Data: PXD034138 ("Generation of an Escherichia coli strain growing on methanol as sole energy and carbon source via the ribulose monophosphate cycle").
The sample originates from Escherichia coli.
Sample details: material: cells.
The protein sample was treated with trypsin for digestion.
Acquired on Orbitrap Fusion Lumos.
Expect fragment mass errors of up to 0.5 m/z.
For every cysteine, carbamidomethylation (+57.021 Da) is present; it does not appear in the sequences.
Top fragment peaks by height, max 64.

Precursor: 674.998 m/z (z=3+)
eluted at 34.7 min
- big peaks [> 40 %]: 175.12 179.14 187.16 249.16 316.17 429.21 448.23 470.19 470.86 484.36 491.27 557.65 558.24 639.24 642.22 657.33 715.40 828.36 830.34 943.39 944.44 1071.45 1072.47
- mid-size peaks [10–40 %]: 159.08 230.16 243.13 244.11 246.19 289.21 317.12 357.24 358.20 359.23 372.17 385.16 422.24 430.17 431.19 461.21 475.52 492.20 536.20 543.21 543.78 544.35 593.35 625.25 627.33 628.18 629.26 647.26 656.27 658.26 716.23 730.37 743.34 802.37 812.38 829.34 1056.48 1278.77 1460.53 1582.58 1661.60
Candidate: RYGAHGTSHFYVTQEAAK
Estimated probability: 0.99
Backbone bonds with an ion: 10 of 17
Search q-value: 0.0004
Precursor neutral mass: 2021.972 Da
Order not shown by the fragments: R1-A4, H5-G6, T13-Q14, A16-K18
Assigned peaks:
- y3, 289.21
- b7 2+ or b10 3+, 372.17
- b4, 448.23
- y12 3+, 461.21
- b9 2+, 484.36
- b14 3+, 536.20
- b10 2+, 558.24
- b6-NH3, 625.25
- b11 2+, 639.24
- b6, 642.22
- y6, 647.26
- b13-H2O 2+, 730.37
- b7, 743.34
- b8-H2O, 812.38
- b8, 830.34
- y9, 1056.48